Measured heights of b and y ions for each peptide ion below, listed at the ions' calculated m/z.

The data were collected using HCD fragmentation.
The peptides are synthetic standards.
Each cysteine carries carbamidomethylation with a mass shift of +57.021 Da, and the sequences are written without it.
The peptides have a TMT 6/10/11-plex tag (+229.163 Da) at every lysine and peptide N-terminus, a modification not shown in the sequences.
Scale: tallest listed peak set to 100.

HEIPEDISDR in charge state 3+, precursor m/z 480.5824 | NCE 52
175.119 Th / 61 = y1
184.118 Th / 11 = b1++
248.639 Th / 4 = b2++
290.146 Th / 5 = y2
367.229 Th / 100 = b1
377.178 Th / 10 = y3
490.262 Th / 26 = y4
496.272 Th / 58 = b2
605.289 Th / 9 = y5
609.356 Th / 3 = b3
734.332 Th / 8 = y6
831.384 Th / 3 = y7

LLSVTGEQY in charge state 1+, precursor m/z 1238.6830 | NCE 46
182.081 Th / 3 = y1
343.254 Th / 100 = b1
456.338 Th / 50 = b2
543.370 Th / 31 = b3
642.439 Th / 3 = b4
743.486 Th / 1 = b5

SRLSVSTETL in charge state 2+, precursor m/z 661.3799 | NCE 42
132.102 Th / 41 = y1
233.150 Th / 63 = y2
317.202 Th / 5 = b1
386.748 Th / 8 = b5++
430.264 Th / 36 = b6++
473.303 Th / 12 = b2
480.787 Th / 30 = b7++
545.309 Th / 100 = b8++
595.833 Th / 21 = b9++
673.419 Th / 7 = b4
772.488 Th / 47 = b5
859.520 Th / 11 = b6
960.568 Th / 11 = b7
1005.557 Th / 5 = y9
1089.610 Th / 17 = b8

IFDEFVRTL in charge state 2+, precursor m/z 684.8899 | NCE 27
233.150 Th / 10 = y2
343.254 Th / 39 = b1
389.251 Th / 4 = y3
490.323 Th / 5 = b2
568.819 Th / 57 = b7++
605.350 Th / 100 = b3
619.343 Th / 21 = b8++
635.388 Th / 19 = y5
734.392 Th / 24 = b4
764.430 Th / 85 = y6
879.457 Th / 6 = y7
881.461 Th / 9 = b5
980.529 Th / 8 = b6
1026.526 Th / 22 = y8

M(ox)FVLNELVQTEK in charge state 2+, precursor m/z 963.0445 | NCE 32
376.276 Th / 89 = y1
377.206 Th / 43 = b1
505.318 Th / 47 = y2
524.274 Th / 38 = b2
606.366 Th / 76 = y3
623.342 Th / 52 = b3
734.425 Th / 100 = y4
736.427 Th / 29 = b4
833.493 Th / 72 = y5
850.469 Th / 16 = b5
946.577 Th / 60 = y6
979.512 Th / 32 = b6
1075.620 Th / 35 = y7
1092.596 Th / 25 = b7
1189.663 Th / 76 = y8
1191.665 Th / 25 = b8
1302.747 Th / 78 = y9
1319.723 Th / 11 = b9
1401.815 Th / 28 = y10
1420.771 Th / 5 = b10
1548.883 Th / 36 = y11

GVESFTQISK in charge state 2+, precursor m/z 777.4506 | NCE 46
287.192 Th / 100 = b1
376.276 Th / 27 = y1
386.260 Th / 56 = b2
463.308 Th / 33 = y2
515.303 Th / 85 = b3
576.392 Th / 11 = y3
602.335 Th / 61 = b4
704.450 Th / 5 = y4
749.403 Th / 24 = b5
805.498 Th / 4 = y5
850.451 Th / 14 = b6
978.509 Th / 12 = b7

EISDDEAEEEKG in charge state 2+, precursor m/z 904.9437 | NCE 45
359.213 Th / 100 = b1
433.297 Th / 20 = y2
446.235 Th / 1 = y6++
472.297 Th / 19 = b2
559.329 Th / 8 = b3
562.340 Th / 11 = y3
674.356 Th / 20 = b4
691.382 Th / 9 = y4
789.383 Th / 34 = b5
820.425 Th / 3 = y5
891.462 Th / 5 = y6
918.425 Th / 14 = b6
989.462 Th / 6 = b7
1020.505 Th / 2 = y7
1118.505 Th / 4 = b8
1135.532 Th / 1 = y8
1247.548 Th / 3 = b9

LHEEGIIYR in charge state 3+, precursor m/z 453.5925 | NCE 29
175.119 Th / 20 = y1
226.137 Th / 2 = y3++
240.660 Th / 68 = b2++
282.679 Th / 1 = y4++
305.182 Th / 75 = b3++
338.182 Th / 35 = y2
343.254 Th / 51 = b1
369.703 Th / 56 = b4++
398.214 Th / 69 = b5++
451.266 Th / 85 = y3
454.756 Th / 11 = b6++
480.313 Th / 100 = b2
508.762 Th / 6 = y8++
511.298 Th / 2 = b7++
564.350 Th / 18 = y4
609.356 Th / 14 = b3
621.372 Th / 100 = y5
738.398 Th / 4 = b4
750.414 Th / 51 = y6
795.420 Th / 15 = b5
879.457 Th / 17 = y7
908.504 Th / 4 = b6

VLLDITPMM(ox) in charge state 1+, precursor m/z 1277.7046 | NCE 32
297.094 Th / 3 = y2
329.239 Th / 14 = b1
394.146 Th / 10 = y3
442.323 Th / 19 = b2
495.194 Th / 4 = y4
555.407 Th / 19 = b3
670.434 Th / 100 = b4
783.518 Th / 54 = b5
884.565 Th / 75 = b6
981.618 Th / 3 = b7
1112.659 Th / 10 = b8

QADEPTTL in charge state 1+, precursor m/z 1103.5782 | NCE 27
358.229 Th / 19 = b1
429.266 Th / 15 = b2
431.250 Th / 5 = y4
544.293 Th / 69 = b3
673.335 Th / 100 = b4
746.357 Th / 1 = y7
770.388 Th / 6 = b5
871.436 Th / 12 = b6
972.484 Th / 16 = b7

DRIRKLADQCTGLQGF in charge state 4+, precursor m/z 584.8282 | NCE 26
166.086 Th / 39 = y1
223.108 Th / 39 = y2
345.197 Th / 6 = b1
351.166 Th / 6 = y3
476.301 Th / 39 = b8+++
625.021 Th / 23 = b12+++
662.715 Th / 68 = b13+++
664.705 Th / 3 = y15+++
705.402 Th / 100 = b14+++
713.948 Th / 6 = b8++
724.409 Th / 48 = b15+++
910.409 Th / 3 = y8

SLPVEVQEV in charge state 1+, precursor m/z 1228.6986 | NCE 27
317.202 Th / 16 = b1
430.286 Th / 100 = b2
527.339 Th / 5 = b3
626.407 Th / 50 = b4
755.450 Th / 89 = b5
799.420 Th / 44 = y7
854.518 Th / 97 = b6
912.504 Th / 15 = y8
982.577 Th / 56 = b7
1111.620 Th / 62 = b8

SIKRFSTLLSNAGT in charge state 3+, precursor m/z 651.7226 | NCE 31
120.066 Th / 48 = y1
177.087 Th / 45 = y2
248.124 Th / 3 = y3
362.167 Th / 3 = y4
472.326 Th / 3 = b4++
639.900 Th / 7 = b7++
696.442 Th / 21 = b8++
752.984 Th / 34 = b9++
796.500 Th / 34 = b10++
853.522 Th / 100 = b11++
889.040 Th / 45 = b12++
917.551 Th / 31 = b13++